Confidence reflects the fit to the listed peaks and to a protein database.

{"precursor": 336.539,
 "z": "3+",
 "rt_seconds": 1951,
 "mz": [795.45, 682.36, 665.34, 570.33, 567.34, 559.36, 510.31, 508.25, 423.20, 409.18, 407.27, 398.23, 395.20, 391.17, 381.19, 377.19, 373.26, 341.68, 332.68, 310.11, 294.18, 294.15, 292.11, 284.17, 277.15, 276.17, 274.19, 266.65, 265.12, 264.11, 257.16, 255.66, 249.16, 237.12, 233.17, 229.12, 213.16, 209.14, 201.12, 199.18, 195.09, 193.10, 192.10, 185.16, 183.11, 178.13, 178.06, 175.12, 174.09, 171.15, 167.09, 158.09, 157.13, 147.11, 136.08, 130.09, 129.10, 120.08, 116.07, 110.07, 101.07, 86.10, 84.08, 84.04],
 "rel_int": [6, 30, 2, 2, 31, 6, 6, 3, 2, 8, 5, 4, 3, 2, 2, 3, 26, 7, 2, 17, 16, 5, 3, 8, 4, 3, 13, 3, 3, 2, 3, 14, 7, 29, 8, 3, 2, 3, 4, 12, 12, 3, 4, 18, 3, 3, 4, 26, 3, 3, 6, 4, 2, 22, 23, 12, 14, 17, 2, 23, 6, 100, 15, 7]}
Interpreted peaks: 175.12 is y1 +R, 274.19 is y2 +V, 373.26 is y3 +V, 510.31 is y4 +H, 255.66 is y4^2+, 567.34 is y5 +G, 284.17 is y5^2+, 682.36 is y6 +D, 341.68 is y6^2+, 795.45 is y7 +L, 398.23 is y7^2+, 213.16 is b2 +VL, 158.09 is y1-NH3, 257.16 is y2-NH3, 665.34 is y6-NH3, 332.68 is y6-H2O^2+, 185.16 is a2, 167.09 is int GH-CO, 195.09 is int GH, 201.12 is int LD-CO, 229.12 is int LD, 294.15 is int GHV, 310.11 is int DGH, 409.18 is int DGHV, 423.20 is int LDGH, 86.10 is L/I immonium, 110.07 is H immonium
Best match: VLLDGHVVR, 99%
Mods: none | Elemental formula: C45H78N14O12 | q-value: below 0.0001 | Organism: Toxoplasma gondii | Observed mass: 1006.595 Da

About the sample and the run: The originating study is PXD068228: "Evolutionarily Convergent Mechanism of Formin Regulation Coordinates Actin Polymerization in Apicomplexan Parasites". Taxonomy: Toxoplasma gondii ME49. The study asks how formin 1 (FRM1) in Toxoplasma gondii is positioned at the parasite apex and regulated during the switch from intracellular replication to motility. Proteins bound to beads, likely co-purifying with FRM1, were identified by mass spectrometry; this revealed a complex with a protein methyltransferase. The sample: strain: ME49; extract: in-gel tryptic digest. Cleaved with trypsin. Analysis was carried out on Orbitrap Eclipse.